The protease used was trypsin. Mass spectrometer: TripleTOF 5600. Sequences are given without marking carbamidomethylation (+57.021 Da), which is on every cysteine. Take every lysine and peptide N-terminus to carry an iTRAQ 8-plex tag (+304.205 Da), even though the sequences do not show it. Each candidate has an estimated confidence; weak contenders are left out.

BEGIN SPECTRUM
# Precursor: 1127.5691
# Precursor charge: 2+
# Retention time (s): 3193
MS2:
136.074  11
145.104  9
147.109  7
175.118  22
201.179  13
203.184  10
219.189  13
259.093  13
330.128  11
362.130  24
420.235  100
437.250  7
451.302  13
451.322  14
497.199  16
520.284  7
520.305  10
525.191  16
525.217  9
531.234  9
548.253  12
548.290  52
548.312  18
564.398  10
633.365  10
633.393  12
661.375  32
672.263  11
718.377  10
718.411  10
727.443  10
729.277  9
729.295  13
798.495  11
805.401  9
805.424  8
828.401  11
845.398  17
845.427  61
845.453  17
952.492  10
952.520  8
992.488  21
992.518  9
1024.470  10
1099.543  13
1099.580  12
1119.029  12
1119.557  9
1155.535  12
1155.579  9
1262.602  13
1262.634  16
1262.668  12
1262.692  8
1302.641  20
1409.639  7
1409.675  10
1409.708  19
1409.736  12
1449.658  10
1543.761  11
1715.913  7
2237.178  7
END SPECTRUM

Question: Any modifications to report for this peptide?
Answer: No, there is none to report.

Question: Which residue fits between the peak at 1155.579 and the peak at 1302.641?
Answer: Spacing 147.062 -> phenylalanine (F), residue mass 147.068.

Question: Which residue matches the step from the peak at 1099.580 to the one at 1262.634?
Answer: The gap is 163.054, which matches tyrosine (Y), residue mass 163.063.

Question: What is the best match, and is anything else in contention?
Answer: {"DQIGSFFYFPSLNMQR": 0.99}

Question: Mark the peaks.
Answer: 136.074 is imm(Y), 175.118 is y1, 420.235 is b1, 520.305 is a2, 531.234 is y4-NH3, 548.253 is y4, 548.290 is b2, 633.393 is a3, 661.375 is b3, 718.411 is b4, 805.424 is b5, 828.401 is y7-NH3, 845.398 is y14-NH3++, 845.427 is y7, 952.492 is b6, 992.488 is y8, 1099.580 is b7, 1119.029 is precursor-NH3++, 1155.579 is y9, 1262.634 is b8, 1302.641 is y10, 1409.708 is b9

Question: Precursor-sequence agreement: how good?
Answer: Theory gives m/z 1127.5670; the error is then +1.8 ppm.

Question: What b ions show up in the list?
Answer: b1, b2, b3, b4, b5, b6, b7, b8 and b9.